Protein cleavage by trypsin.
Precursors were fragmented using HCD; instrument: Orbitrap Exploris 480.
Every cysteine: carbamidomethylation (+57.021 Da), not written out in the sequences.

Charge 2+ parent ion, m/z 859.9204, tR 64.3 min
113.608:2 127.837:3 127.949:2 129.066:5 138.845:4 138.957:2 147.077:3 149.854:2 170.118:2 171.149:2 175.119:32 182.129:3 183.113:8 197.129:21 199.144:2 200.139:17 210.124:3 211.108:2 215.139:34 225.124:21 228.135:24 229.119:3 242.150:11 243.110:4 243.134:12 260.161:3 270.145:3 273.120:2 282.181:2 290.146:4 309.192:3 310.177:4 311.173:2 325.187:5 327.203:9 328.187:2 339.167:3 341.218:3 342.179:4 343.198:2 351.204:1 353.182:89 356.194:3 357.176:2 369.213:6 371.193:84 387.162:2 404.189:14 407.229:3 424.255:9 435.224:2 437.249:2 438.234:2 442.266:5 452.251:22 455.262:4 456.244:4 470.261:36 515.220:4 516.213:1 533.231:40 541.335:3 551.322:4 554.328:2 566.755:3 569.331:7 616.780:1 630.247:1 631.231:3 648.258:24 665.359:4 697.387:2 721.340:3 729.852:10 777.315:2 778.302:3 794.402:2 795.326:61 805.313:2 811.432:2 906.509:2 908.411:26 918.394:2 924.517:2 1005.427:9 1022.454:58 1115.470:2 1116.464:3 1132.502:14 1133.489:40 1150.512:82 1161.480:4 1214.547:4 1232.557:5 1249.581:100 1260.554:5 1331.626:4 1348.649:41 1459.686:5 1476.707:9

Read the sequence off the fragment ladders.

The neutral mass of the precursor (m/z 859.9204, 2+) is 1717.826 Da.

Here is the y series, read from the C-terminus and starting from water plus a proton (19.018):
y1 175.119: +156.101 = R
y2 290.146: +115.027 = D
y3 404.189: +114.043 = N
y4 533.231: +129.042 = E
y5 648.258: +115.027 = D
y6 795.326: +147.068 = F
y7 908.411: +113.085 = L/I
y8 1022.454: +114.043 = N
y9 1150.512: +128.058 = Q
y10 1249.581: +99.069 = V
y11 1348.649: +99.068 = V
y12 1476.707: +128.058 = Q
Gap between the last y ion and the whole peptide (MH+): 242.13 = a gap that fits E + L/I, or K + N (order open)

b series | from N-terminus | start H+ (1.007):
b2 243.134: +242.127 = a gap that fits E + L/I, or K + N (order open)
b3 371.193: +128.059 = Q
b4 470.261: +99.068 = V
b5 569.331: +99.070 = V
b6 697.387: +128.056 = Q
b7 811.432: +114.045 = N
b8 924.517: +113.085 = L/I

Reading, N- to C-terminus: {242.127}QVVQNLFDENDR (unresolved stretches are given as masses). I and L are not distinguished.

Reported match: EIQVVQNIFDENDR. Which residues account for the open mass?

EI weighs 242.127, for the gap of 242.127.
Calculated mass 1717.827 Da; observed 1717.826 Da.

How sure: very strong
Fragment ions: 175.119 y1, 290.146 y2, 404.189 y3, 533.231 y4, 648.258 y5, 795.326 y6, 908.411 y7, 1022.454 y8, 1150.512 y9, 1249.581 y10, 1348.649 y11, 1476.707 y12, 243.134 b2, 371.193 b3, 470.261 b4, 569.331 b5, 697.387 b6, 811.432 b7, 924.517 b8, 273.120 y2-NH3, 387.162 y3-NH3, 515.220 y4-H2O, 630.247 y5-H2O, 631.231 y5-NH3, 777.315 y6-H2O, 778.302 y6-NH3, 1005.427 y8-NH3, 1132.502 y9-H2O, 1133.489 y9-NH3, 566.755 y9-H2O++, 1232.557 y10-NH3, 616.780 y10-NH3++, 1331.626 y11-NH3, 1459.686 y12-NH3, 729.852 y12-H2O++, 225.124 b2-H2O, 353.182 b3-H2O, 452.251 b4-H2O, 551.322 b5-H2O, 794.402 b7-NH3, 906.509 b8-H2O, 215.139 a2, 343.198 a3, 442.266 a4, 541.335 a5, 171.149 int VV-CO, 199.144 int VV, 200.139 int QV-CO, 228.135 int QV, 242.150 int IQ, 243.110 int QN, 327.203 int QVV, 341.218 int IQV, 342.179 int VQN, 356.194 int QNI, 455.262 int QVVQ